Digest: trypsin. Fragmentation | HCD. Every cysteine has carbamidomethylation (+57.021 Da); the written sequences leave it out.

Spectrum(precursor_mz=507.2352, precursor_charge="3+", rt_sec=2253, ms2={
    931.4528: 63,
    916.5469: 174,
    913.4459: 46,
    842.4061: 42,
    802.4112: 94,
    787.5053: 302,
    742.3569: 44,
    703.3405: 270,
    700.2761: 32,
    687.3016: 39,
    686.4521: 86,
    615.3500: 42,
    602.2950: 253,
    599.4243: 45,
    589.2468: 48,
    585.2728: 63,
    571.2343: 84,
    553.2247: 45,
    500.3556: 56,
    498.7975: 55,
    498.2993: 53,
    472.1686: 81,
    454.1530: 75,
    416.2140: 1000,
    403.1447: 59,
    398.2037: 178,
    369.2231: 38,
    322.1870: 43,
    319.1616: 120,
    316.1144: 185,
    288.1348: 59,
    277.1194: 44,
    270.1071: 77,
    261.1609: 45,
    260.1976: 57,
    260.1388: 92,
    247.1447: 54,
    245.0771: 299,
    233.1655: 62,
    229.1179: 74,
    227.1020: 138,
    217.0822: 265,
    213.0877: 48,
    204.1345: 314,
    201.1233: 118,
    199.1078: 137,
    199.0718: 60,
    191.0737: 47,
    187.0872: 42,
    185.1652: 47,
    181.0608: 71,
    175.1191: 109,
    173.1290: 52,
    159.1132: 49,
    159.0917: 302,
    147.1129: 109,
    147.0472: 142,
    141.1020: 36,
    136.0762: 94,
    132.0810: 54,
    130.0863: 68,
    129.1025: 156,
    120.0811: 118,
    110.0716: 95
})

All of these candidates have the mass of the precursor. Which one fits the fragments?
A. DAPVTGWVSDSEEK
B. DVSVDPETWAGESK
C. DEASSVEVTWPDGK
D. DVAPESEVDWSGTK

Result: C, DEASSVEVTWPDGK.

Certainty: 99%
Assigned peaks: 129.1025 = y1-H2O, 130.0863 = y1-NH3, 147.1129 = y1, 159.0917 = W immonium, 173.1290 = internal VT-CO, 201.1233 = internal VT, 204.1345 = y2, 213.0877 = internal PD, 217.0822 = a2, 229.1179 = internal VE, 245.0771 = b2, 260.1388 = internal TW-CO, 270.1071 = internal PDG, 288.1348 = internal TW, 316.1144 = b3, 319.1616 = y3, 398.2037 = y4-H2O, 403.1447 = b4, 416.2140 = y4, 472.1686 = b5-H2O, 571.2343 = b6-H2O, 585.2728 = y5-NH3, 589.2468 = b6, 602.2950 = y5, 700.2761 = b7-H2O, 703.3405 = y6, 802.4112 = y7, 913.4459 = y8-H2O, 931.4528 = y8